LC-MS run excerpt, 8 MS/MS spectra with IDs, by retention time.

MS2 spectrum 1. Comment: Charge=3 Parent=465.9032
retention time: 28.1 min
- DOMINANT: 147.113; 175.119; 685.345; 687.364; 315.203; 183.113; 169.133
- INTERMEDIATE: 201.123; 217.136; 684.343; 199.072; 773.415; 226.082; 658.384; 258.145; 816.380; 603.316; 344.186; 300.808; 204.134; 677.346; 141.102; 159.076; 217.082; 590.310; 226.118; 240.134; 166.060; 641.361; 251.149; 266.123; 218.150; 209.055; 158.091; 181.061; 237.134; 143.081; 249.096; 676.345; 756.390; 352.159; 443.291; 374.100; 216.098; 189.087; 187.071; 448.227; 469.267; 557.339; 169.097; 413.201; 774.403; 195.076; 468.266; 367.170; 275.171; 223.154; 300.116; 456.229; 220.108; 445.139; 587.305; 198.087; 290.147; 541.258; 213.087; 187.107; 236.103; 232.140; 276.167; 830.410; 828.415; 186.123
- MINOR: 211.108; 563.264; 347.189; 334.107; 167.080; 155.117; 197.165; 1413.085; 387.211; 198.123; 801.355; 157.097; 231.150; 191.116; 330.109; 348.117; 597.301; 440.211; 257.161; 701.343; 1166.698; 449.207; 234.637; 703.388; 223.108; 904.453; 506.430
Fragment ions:
147.113: y1
201.123: y2-NH3
218.150: y2
276.167: b2
315.203: y3
334.107: int. SMD
387.211: y7++
443.291: y4
541.258: b9++
557.339: y5
641.361: y6-NH3
658.384: y6
756.390: y7-NH3
773.415: y7
904.453: y8
Possible identities:
1. FKESMDTNKPAK [confident]
Precursor mass error: +1.0 ppm

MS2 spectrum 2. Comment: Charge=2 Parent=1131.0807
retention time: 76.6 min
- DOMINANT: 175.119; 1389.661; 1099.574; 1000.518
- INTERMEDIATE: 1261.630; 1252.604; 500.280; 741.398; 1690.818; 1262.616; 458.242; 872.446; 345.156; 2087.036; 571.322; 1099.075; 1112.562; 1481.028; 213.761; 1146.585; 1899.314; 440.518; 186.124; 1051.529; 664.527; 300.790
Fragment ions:
175.119: y1
186.124: a2
345.156: b3
458.242: b4
500.280: y4
571.322: b5
741.398: b7-H2O
872.446: b15-H2O++
1000.518: y8
1099.075: precursor-CH4SO++
1099.574: precursor-CH4SO++ isotope
1146.585: b10
1252.604: y10
1261.630: b11
1389.661: y11
1690.818: y14
2087.036: b18
Possible identities:
1. NVMLLSTIHHDQPM(ox)KPLDR [probable]
Precursor mass error: +0.5 ppm

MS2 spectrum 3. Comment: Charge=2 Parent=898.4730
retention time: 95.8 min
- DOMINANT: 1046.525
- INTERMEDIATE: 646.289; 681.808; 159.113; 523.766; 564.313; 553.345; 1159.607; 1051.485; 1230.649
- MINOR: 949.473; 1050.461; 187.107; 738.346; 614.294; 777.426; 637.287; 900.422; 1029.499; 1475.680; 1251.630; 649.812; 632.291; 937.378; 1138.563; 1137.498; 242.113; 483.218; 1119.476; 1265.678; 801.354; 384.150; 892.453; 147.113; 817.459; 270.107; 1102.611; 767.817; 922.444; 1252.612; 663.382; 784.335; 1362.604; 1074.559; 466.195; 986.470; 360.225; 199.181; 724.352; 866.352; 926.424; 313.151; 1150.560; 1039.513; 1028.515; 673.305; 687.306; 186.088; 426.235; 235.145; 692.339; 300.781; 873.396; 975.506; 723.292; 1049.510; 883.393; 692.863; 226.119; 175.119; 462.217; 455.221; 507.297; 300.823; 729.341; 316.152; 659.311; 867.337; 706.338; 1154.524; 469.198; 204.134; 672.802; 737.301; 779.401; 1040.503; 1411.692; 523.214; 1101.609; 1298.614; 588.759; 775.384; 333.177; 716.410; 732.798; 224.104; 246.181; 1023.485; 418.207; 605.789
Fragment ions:
147.113: y1
187.107: y2-NH3
199.181: a2
204.134: y2
779.401: y7
926.424: y8
1039.513: y9
1138.563: y10
Possible identities:
1. LLGNM(ox)IVIM(ox)MGHHLGK [probable]
2. LLGNM(ox)IVIMM(ox)GHHLGK [unlikely]
Positional isomers that this scan does not fully resolve.
Precursor mass error: +0.4 ppm

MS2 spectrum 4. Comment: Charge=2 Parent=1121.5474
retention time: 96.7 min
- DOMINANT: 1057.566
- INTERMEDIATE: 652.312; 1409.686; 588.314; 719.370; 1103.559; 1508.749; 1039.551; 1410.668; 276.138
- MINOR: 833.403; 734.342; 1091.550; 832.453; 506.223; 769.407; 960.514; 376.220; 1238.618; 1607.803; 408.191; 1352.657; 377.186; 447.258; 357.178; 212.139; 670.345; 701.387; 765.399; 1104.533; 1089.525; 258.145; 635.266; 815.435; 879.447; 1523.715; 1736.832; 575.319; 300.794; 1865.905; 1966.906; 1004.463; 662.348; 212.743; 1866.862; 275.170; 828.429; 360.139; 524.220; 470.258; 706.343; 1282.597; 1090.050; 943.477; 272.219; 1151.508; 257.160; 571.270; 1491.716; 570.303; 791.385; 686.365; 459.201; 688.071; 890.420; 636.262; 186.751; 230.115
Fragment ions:
212.139: b2-CH4SO
257.160: y2-H2O
258.145: y2-NH3
275.170: y2
276.138: b2
360.139: int. TEE
376.220: y3
377.186: b3
447.258: y4
506.223: b4
571.270: b5-CH4SO
575.319: y5
635.266: b5
662.348: y6
670.345: b6-CH4SO
706.343: a6
719.370: y7
734.342: b6
769.407: b7-CH4SO
815.435: y8-NH3
832.453: y8
833.403: b7
890.420: b8
943.477: y9-NH3
960.514: y9
1004.463: b9
1091.550: y10
1238.618: y11
1282.597: b11
1352.657: y12
1409.686: y13
1491.716: y14-NH3
1508.749: y14
1523.715: b13
1607.803: y15
1736.832: y16
1865.905: y17
1866.862: b17
Possible identities:
1. M(ox)KTEEVVGNFMQIGSQATQK [confident]
Precursor mass error: +1.5 ppm

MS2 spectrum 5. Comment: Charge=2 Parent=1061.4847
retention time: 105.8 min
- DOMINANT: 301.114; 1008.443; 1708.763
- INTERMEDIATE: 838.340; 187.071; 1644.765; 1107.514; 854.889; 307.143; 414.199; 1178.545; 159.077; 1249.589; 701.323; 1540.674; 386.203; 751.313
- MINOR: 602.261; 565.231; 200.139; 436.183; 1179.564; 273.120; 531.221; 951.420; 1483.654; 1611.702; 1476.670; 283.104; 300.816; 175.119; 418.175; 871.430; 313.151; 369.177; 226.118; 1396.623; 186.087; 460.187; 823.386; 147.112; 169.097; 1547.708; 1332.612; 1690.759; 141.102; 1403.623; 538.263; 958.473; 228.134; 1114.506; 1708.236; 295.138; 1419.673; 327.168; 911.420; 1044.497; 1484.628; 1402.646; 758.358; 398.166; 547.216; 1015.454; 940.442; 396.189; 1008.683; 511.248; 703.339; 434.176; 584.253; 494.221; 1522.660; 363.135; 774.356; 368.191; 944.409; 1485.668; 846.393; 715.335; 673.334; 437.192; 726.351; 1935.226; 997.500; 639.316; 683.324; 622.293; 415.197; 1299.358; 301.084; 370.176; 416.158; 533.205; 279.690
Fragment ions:
141.102: int. PA-CO
147.112: y1
159.077: a2
169.097: int. PA
186.087: int. AN
187.071: b2
200.139: int. NL-CO
226.118: int. PAG
228.134: int. NL
273.120: a3
283.104: b3-H2O
301.114: b3
307.143: y2
313.151: int. PAGS
363.135: int. AGSM(ox)
386.203: a4
396.189: b4-H2O
414.199: b4
418.175: y3-H2O
436.183: y3
460.187: int. PAGSM(ox)
494.221: b5-NH3
511.248: b5
531.221: int. PAGSM(ox)A
547.216: y4-H2O
565.231: y4
622.293: b7-NH3
639.316: b7
726.351: b8
751.313: y5
838.340: y6
854.889: y16++
911.420: y17++
944.409: b10
951.420: y7
1008.443: y8
1015.454: b11
1107.514: y9
1114.506: b12
1178.545: y10
1249.589: y11
1396.623: y12
1476.670: y14-CH4SO
1483.654: y13
1522.660: y14-H2O
1540.674: y14
1547.708: y15-CH4SO
1611.702: y15
1644.765: y16-CH4SO
1690.759: y16-H2O
1708.763: y16
Possible identities:
1. DANLPAGSM(ox)AAVGLSWEEC(cam)K [confident]
Precursor mass error: +2.0 ppm

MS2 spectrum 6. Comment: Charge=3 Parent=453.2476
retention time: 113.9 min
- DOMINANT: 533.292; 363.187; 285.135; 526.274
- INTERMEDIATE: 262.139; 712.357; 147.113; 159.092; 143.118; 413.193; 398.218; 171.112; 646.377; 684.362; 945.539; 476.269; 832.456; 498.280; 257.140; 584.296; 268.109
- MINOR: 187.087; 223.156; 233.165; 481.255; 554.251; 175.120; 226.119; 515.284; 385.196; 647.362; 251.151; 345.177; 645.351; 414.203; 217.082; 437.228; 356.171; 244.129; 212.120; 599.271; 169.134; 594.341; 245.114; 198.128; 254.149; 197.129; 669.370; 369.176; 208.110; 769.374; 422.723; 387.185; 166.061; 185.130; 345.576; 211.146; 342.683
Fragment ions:
143.118: int. IG-CO
147.113: y1
159.092: immonium W
171.112: int. IG
217.082: int. TD
223.156: int. HI-CO
244.129: y2-H2O
245.114: y2-NH3
251.151: int. HI
257.140: int. FH-CO
262.139: y2
285.135: int. FH
345.177: y3-H2O
356.171: int. AFH
363.187: y3
385.196: a4
387.185: int. GLTD
398.218: int. FHI
413.193: b4
437.228: int. HIW
476.269: y4
498.280: b9++
515.284: y5-H2O
526.274: b5
533.292: y5
584.296: int. FHIW
646.377: y6
684.362: a6
712.357: b6
832.456: y7
945.539: y8
Possible identities:
1. GAFHIWIGLTDK [confident]
Precursor mass error: +1.4 ppm

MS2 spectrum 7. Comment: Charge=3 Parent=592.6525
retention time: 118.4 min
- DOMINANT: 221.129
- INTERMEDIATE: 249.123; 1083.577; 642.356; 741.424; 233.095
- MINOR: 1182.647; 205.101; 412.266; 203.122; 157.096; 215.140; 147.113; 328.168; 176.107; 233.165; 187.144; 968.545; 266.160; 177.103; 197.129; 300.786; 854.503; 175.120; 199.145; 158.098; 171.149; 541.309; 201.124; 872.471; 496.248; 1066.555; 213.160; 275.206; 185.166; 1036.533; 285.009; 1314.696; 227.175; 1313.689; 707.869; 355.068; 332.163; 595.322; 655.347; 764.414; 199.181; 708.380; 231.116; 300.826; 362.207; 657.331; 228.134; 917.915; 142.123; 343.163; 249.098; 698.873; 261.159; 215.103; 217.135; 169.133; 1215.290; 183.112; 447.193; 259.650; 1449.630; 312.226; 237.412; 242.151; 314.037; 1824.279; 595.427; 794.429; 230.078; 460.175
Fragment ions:
147.113: y1
183.112: int. VT-H2O
185.166: int. LV-CO
187.144: int. LT-CO
197.129: int. LT-H2O
201.124: int. VT
205.101: int. TM-CO
213.160: int. LV
215.103: int. VD
215.140: int. LT
221.129: a2
228.134: int. NL
230.078: int. DN
231.116: b2-H2O
233.095: int. TM
233.165: int. FL-CO
249.123: b2
261.159: int. FL
266.160: int. HK
275.206: y2
332.163: int. TMV
343.163: int. DNL
362.207: b3
412.266: y3
447.193: int. TMVD
496.248: int. TEHK
541.309: y4
642.356: y5
707.869: y12++
741.424: y6
764.414: y13++
854.503: y7
968.545: y8
1066.555: y9-NH3
1083.577: y9
1182.647: y10
1313.689: y11
1314.696: y11 isotope
Possible identities:
1. TFLTMVDNLVTEHKK [confident]
Precursor mass error: +3.9 ppm

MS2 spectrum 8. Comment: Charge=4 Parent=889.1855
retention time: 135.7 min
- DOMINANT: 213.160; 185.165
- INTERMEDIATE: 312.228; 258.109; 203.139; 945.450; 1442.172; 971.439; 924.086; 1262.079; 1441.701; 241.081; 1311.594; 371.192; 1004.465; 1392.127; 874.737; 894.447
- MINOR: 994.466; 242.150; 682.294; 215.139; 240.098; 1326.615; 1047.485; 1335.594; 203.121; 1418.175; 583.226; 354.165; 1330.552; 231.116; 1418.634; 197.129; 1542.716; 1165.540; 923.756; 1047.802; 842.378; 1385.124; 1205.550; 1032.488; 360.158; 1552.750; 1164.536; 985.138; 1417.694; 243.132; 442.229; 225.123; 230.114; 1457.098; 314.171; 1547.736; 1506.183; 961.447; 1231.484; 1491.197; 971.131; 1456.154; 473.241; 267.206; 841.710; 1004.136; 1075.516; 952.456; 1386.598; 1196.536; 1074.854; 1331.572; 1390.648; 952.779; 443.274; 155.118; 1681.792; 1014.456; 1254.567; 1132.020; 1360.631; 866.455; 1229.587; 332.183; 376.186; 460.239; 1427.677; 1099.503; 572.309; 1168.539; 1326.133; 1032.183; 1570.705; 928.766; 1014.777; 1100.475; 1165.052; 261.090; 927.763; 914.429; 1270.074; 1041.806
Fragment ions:
185.165: a2
203.139: y2
213.160: b2
240.098: int. EGA-H2O
258.109: int. EGA
312.228: b3
314.171: y3-H2O
332.183: y3
360.158: int. VME
371.192: int. LQE
376.186: int. LDF
442.229: y4-H2O
443.274: b4
460.239: y4
473.241: int. LVME
572.309: b5
866.455: a9
894.447: b9
945.450: b25+++
994.466: b26+++
1032.183: b27+++
1074.854: b28+++
1099.503: b19++
1390.648: y23-NH3++
1417.694: b25++
1427.677: b13
1491.197: b26++
1542.716: b14
1547.736: b27++
Possible identities:
1. VLVMEGAGHPC(cam)YLDKPDEWHTGLLDFLQELA [probable]
Precursor mass error: +2.0 ppm

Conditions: Derived from Rattus norvegicus. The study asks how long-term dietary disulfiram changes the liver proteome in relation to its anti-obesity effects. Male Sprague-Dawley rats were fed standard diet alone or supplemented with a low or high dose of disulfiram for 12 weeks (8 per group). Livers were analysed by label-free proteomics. Experimental condition: strain: Sprague-Dawley; material: liver; treatment: disulfiram; dose: 100 mg/kg body weight; medium: standard diet; time: 12 weeks. The proteins were cleaved with trypsin. Instrument = Q Exactive; fragmentation = HCD.